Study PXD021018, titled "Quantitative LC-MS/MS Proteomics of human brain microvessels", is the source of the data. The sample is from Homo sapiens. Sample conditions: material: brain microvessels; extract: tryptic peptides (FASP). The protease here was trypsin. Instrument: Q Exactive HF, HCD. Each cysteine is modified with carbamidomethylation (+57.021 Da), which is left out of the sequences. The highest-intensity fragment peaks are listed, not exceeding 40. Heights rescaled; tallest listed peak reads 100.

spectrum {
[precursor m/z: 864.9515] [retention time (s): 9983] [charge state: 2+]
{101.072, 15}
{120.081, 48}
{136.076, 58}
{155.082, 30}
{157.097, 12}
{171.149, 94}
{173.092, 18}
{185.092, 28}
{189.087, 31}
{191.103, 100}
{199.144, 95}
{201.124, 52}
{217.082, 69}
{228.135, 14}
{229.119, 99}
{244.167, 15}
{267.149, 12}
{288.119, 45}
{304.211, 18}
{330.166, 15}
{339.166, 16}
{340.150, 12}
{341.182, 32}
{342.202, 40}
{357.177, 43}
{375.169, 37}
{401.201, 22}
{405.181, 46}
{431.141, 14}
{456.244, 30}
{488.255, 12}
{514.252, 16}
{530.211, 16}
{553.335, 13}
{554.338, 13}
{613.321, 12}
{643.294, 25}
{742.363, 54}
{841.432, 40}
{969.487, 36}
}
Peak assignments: 191.103 [y2 +TA] | 199.144 [b2 +VV] | 613.321 [b6] | 742.363 [b7 +E] | 841.432 [b8 +V] | 969.487 [b9 +Q] | 173.092 [y2-H2O] | 288.119 [y3-H2O] | 401.201 [y4-H2O] | 171.149 [a2] | 330.166 [int. LDT] | 339.166 [int. EVQ-H2O] | 342.202 [int. IDI] | 357.177 [int. EVQ] | 431.141 [int. DGEE] | 456.244 [int. VQID] | 101.072 [Imm-Q]
Peptide: VVLDGEEVQIDILDTA - 0.90
Mods: none; Formula: C75H125N17O29; Precursor mass error: +3.2 ppm; Explained intensity: 49%; Backbone bonds with an ion: 6 of 15; Neutral mass: 1727.888 Da; Peptide ends: one end was not made by the enzyme